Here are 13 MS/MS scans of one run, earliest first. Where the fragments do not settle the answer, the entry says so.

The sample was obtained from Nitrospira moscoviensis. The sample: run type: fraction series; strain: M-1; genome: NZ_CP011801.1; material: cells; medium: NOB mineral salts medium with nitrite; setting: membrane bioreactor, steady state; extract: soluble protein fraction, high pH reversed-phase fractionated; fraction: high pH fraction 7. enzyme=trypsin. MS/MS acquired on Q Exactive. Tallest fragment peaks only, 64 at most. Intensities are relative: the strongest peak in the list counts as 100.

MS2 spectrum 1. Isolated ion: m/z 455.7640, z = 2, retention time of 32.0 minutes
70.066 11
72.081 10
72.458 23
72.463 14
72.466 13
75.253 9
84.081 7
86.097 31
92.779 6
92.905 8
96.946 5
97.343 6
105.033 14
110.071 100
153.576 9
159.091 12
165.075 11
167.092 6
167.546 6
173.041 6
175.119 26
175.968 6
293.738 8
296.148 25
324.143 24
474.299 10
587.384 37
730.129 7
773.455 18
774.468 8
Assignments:
* 175.119 = y(1)
* 474.299 = y(4)
* 587.384 = y(5)
* 773.455 = y(6)
* 324.143 = b(2)
* 296.148 = a(2)
* 72.081 = imm(V)
* 86.097 = imm(L/I)
* 110.071 = imm(H)
* 159.091 = imm(W)
Best match: HWITVVR
Conf.: very high
Elemental formula: C43H67N13O9
Calculated monoisotopic mass: 909.5185 Da
Error: -5.5 ppm
Matched intensity: 61%

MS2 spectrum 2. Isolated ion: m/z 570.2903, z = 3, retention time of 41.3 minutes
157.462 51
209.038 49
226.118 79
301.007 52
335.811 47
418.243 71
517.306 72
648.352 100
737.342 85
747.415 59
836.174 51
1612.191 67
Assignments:
* 418.243 = y(4)
* 517.306 = y(5)
* 648.352 = y(6)
* 747.415 = y(7)
* 737.342 = b(6)
* 226.118 = int PQ
Best match: M[+15.9949]NPHQLPQVMVATAR
Conf.: high
Elemental formula: C72H121N23O21S2
Calculated monoisotopic mass: 1707.8549 Da
Error: -3.4 ppm
Matched intensity: 59%

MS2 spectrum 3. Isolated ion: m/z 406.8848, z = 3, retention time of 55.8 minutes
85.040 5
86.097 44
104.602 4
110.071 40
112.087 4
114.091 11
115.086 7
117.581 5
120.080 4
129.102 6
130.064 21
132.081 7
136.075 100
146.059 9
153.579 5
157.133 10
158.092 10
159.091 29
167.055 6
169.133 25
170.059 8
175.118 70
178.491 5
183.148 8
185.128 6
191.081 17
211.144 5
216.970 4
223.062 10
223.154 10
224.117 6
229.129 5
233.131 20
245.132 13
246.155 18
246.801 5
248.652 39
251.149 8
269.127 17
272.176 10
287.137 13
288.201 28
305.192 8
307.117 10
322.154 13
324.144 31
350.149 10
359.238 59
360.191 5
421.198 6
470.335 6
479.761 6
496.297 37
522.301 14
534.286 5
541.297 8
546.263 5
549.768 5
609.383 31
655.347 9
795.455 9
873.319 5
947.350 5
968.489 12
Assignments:
* 175.118 = y(1)
* 246.155 = y(2)
* 359.238 = y(3)
* 496.297 = y(4)
* 248.652 = y(4)^2
* 609.383 = y(5)
* 305.192 = y(5)^2
* 795.455 = y(6)
* 479.761 = y(7)^2
* 158.092 = y(1)-NH3
* 229.129 = y(2)-NH3
* 360.191 = b(3)-CH4SO
* 233.131 = a(2)
* 157.133 = int IA-CO
* 185.128 = int IA
* 223.154 = int IH-CO
* 251.149 = int IH
* 322.154 = int YW-CO
* 350.149 = int YW
* 86.097 = imm(L/I)
* 110.071 = imm(H)
* 112.087 = imm(R-NH3)
* 136.075 = imm(Y)
* 159.091 = imm(W)
Best match: M[+15.9949]IYWIHIAR
Conf.: very high
Elemental formula: C58H87N15O12S
Calculated monoisotopic mass: 1217.6379 Da
Error: -4.4 ppm
Matched intensity: 60%

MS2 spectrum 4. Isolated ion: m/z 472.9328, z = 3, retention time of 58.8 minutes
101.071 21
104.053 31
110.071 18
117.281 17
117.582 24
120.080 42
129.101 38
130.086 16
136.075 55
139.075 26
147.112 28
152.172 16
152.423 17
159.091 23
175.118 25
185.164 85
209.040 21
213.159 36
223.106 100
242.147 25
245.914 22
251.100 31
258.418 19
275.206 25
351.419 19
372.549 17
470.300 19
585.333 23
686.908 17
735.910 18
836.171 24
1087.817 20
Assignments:
* 147.112 = y(1)
* 275.206 = y(2)
* 585.333 = y(4)
* 213.159 = b(2)
* 129.101 = y(1)-H2O
* 130.086 = y(1)-NH3
* 185.164 = a(2)
* 101.071 = imm(Q)
* 120.080 = imm(F)
* 136.075 = imm(Y)
Best match: IVSYIQQYFKK
Conf.: high
Elemental formula: C69H105N15O17
Calculated monoisotopic mass: 1415.7813 Da
Error: -3.3 ppm
Matched intensity: 40%

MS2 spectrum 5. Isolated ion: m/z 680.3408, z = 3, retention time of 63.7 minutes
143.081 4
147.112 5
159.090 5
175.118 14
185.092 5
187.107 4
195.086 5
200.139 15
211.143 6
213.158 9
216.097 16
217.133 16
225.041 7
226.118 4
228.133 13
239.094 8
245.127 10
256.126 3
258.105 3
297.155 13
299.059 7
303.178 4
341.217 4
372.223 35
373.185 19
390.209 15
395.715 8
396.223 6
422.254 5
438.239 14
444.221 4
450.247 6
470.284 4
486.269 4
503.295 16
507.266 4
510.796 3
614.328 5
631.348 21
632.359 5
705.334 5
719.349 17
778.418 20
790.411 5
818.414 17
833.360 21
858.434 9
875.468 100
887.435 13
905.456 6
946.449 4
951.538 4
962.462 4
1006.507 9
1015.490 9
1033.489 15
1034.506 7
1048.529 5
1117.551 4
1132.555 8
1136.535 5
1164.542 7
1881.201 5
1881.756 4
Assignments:
* 175.118 = y(1)
* 303.178 = y(2)
* 390.209 = y(3)
* 503.295 = y(4)
* 631.348 = y(5)
* 778.418 = y(6)
* 875.468 = y(7)
* 438.239 = y(7)^2
* 1006.507 = y(8)
* 143.081 = b(2)
* 450.247 = b(5)
* 507.266 = b(6)
* 719.349 = b(8)
* 818.414 = b(9)
* 905.456 = b(10)
* 1033.489 = b(11)
* 1164.542 = b(12)
* 373.185 = y(3)-NH3
* 486.269 = y(4)-NH3
* 614.328 = y(5)-NH3
* 858.434 = y(7)-NH3
* 1117.551 = y(9)-NH3
* 245.127 = b(6)-H2O^2
* 887.435 = b(10)-H2O
* 444.221 = b(10)-H2O^2
* 1015.490 = b(11)-H2O
* 187.107 = int VS
* 195.086 = int GH
* 216.097 = int SQ
Best match: AAIGHGPDVSQMPFQLSQR
Conf.: very high
Elemental formula: C88H139N27O27S
Calculated monoisotopic mass: 2038.0054 Da
Error: -2.4 ppm
Matched intensity: 60%

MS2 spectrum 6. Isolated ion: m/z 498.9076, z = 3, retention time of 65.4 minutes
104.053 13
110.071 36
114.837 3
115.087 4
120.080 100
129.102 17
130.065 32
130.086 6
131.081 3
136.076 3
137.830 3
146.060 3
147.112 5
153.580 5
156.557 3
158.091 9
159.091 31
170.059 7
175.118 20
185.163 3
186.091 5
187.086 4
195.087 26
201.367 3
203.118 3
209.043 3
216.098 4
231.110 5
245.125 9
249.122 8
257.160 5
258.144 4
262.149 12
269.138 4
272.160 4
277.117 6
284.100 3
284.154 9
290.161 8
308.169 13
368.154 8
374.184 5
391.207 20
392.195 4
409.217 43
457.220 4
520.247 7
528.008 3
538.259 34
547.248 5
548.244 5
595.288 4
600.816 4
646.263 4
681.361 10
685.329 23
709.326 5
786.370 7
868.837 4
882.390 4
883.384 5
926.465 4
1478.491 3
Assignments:
* 175.118 = y(1)
* 262.149 = y(2)
* 538.259 = y(4)
* 685.329 = y(5)
* 786.370 = y(6)
* 195.087 = b(2)
* 308.169 = b(3)
* 409.217 = b(4)
* 595.288 = b(5)
* 709.326 = b(6)
* 158.091 = y(1)-NH3
* 245.125 = y(2)-NH3
* 392.195 = y(3)-NH3
* 520.247 = y(4)-H2O
* 882.390 = y(7)-H2O
* 883.384 = y(7)-NH3
* 290.161 = b(3)-H2O
* 391.207 = b(4)-H2O
* 216.098 = int NT
* 231.110 = int TF-H2O
* 249.122 = int TF
* 272.160 = int GIT
* 277.117 = int FE
* 110.071 = imm(H)
* 120.080 = imm(F)
* 159.091 = imm(W)
Best match: HGITWNTFEFSR
Conf.: very high
Elemental formula: C69H95N19O19
Calculated monoisotopic mass: 1493.7052 Da
Error: -2.8 ppm
Matched intensity: 68%

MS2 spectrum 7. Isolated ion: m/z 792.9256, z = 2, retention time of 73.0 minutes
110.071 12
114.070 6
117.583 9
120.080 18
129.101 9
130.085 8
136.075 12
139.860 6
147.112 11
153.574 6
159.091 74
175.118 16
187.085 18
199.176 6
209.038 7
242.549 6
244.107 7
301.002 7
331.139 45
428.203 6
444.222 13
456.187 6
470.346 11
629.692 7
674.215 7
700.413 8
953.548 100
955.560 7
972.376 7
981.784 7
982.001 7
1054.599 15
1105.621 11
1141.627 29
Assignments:
* 175.118 = y(1)
* 700.413 = y(7)
* 953.548 = y(10)
* 1054.599 = y(11)
* 1141.627 = y(12)
* 331.139 = b(3)
* 444.222 = b(4)
* 244.107 = int GW
* 159.091 = imm(W)
Best match: SGWLSTPGVALQAAAR
Conf.: high
Elemental formula: C70H113N21O21
Calculated monoisotopic mass: 1583.8420 Da
Error: -3.4 ppm
Matched intensity: 58%

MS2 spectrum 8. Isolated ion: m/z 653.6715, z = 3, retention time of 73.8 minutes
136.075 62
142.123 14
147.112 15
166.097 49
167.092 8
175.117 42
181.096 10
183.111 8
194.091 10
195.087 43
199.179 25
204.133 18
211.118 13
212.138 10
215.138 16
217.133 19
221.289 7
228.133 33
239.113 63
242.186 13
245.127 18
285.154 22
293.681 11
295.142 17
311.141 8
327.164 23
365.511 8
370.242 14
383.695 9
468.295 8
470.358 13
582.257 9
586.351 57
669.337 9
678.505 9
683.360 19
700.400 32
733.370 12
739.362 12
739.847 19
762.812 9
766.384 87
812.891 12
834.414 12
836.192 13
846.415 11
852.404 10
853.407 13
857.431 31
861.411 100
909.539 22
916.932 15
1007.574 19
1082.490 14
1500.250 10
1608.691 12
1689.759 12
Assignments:
* 147.112 = y(1)
* 586.351 = y(5)
* 293.681 = y(5)^2
* 700.400 = y(6)
* 683.360 = b(5)
* 846.415 = b(6)
* 242.186 = y(2)-H2O
* 370.242 = y(3)-H2O
* 212.138 = b(2)-CH4SO
* 136.075 = imm(Y)
Best match: M[+15.9949]KFFLYADNLNPTQLK
Conf.: high
Elemental formula: C91H139N21O25S
Calculated monoisotopic mass: 1957.9972 Da
Error: -2.3 ppm
Matched intensity: 20%

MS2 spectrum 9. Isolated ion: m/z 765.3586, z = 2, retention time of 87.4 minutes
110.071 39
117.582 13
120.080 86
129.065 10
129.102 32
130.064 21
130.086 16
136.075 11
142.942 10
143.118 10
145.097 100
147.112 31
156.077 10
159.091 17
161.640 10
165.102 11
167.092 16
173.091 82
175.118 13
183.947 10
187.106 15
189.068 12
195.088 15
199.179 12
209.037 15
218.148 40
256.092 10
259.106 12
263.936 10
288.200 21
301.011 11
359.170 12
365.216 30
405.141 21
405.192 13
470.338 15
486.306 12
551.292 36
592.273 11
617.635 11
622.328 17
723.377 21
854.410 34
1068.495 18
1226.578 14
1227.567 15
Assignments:
* 147.112 = y(1)
* 218.148 = y(2)
* 365.216 = y(3)
* 551.292 = y(4)
* 622.328 = y(5)
* 723.377 = y(6)
* 854.410 = y(7)
* 1226.578 = y(11)
* 173.091 = b(2)
* 129.102 = y(1)-H2O
* 130.086 = y(1)-NH3
* 145.097 = a(2)
* 189.068 = int MG
* 359.170 = int TAW
* 405.141 = int MGTD
* 405.192 = int AWF
* 120.080 = imm(F)
* 159.091 = imm(W)
Best match: TAMGTDVMTAWFAK
Conf.: very high
Elemental formula: C68H104N16O20S2
Calculated monoisotopic mass: 1528.7054 Da
Error: -1.8 ppm
Matched intensity: 61%

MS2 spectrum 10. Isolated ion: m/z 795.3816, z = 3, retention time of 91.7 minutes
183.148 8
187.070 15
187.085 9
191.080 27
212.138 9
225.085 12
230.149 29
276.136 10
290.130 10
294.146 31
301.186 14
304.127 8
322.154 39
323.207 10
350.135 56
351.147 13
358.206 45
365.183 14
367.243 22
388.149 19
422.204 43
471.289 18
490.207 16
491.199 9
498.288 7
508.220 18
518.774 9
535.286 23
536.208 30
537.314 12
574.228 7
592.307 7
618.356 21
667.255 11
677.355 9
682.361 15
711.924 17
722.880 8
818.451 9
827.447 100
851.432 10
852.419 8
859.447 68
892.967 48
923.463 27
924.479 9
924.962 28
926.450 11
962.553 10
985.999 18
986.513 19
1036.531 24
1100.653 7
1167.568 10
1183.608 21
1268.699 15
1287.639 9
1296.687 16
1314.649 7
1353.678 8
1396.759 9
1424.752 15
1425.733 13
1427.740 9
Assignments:
* 294.146 = y(2)
* 365.183 = y(3)
* 422.204 = y(4)
* 535.286 = y(5)
* 682.361 = y(6)
* 859.447 = y(16)^2
* 924.962 = y(17)^2
* 187.070 = b(2)
* 350.135 = b(3)
* 536.208 = b(4)
* 667.255 = b(5)
* 230.149 = y(2)-CH4SO
* 276.136 = y(2)-H2O
* 301.186 = y(3)-CH4SO
* 358.206 = y(4)-CH4SO
* 471.289 = y(5)-CH4SO
* 618.356 = y(6)-CH4SO
* 827.447 = y(16)-CH4SO^2
* 892.967 = y(17)-CH4SO^2
* 508.220 = a(4)
* 367.243 = int PLR
Best match: ADYWMPLRPESDGALFLGAM[+15.9949]K
Conf.: high
Elemental formula: C108H162N26O31S2
Calculated monoisotopic mass: 2383.1341 Da
Error: -4.7 ppm
Matched intensity: 54%

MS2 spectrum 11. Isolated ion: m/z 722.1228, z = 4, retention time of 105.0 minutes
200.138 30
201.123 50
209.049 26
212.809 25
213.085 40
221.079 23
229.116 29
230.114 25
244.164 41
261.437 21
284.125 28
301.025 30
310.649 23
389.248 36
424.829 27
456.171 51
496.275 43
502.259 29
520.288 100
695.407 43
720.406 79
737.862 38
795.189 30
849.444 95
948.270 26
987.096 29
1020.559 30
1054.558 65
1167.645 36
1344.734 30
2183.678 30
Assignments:
* 389.248 = y(3)
* 520.288 = y(4)
* 720.406 = y(6)
* 849.444 = y(7)
* 737.862 = y(13)^2
* 200.138 = b(2)
* 695.407 = b(7)
* 1054.558 = b(10)
* 1167.645 = b(11)
* 201.123 = int SI
* 213.085 = int PD
* 229.116 = int DL
* 284.125 = int PAD
* 456.171 = int PDQD
* 496.275 = int PADLV
Best match: AKPADLVIMDILMPDQDGLESIMTLR
Conf.: high
Elemental formula: C125H213N31O40S3
Calculated monoisotopic mass: 2884.4748 Da
Error: -4.4 ppm
Matched intensity: 63%

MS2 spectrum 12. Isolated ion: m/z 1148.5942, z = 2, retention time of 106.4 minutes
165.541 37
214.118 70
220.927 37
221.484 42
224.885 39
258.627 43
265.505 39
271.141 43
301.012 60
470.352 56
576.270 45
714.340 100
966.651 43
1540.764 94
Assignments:
* 714.340 = y(6)
* 1540.764 = y(14)
* 214.118 = b(2)
* 271.141 = b(3)
Best match: NVGVWSIADAIETLLPSPEER
Conf.: low

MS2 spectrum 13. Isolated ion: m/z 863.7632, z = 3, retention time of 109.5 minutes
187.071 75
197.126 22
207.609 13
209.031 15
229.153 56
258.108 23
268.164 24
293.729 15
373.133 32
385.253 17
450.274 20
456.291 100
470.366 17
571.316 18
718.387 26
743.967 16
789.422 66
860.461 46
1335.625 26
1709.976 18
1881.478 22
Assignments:
* 229.153 = y(2)
* 385.253 = y(3)
* 456.291 = y(4)
* 571.316 = y(5)
* 718.387 = y(6)
* 789.422 = y(7)
* 860.461 = y(8)
* 1335.625 = y(12)
* 187.071 = b(2)
* 258.108 = b(3)
* 373.133 = b(4)
* 197.126 = int PV
* 268.164 = int PVA
Best match: DAADPVATVTTIVSEMQAAFDARPI
Conf.: high
Elemental formula: C112H181N29O39S
Calculated monoisotopic mass: 2588.2792 Da
Error: -4.4 ppm
Matched intensity: 80%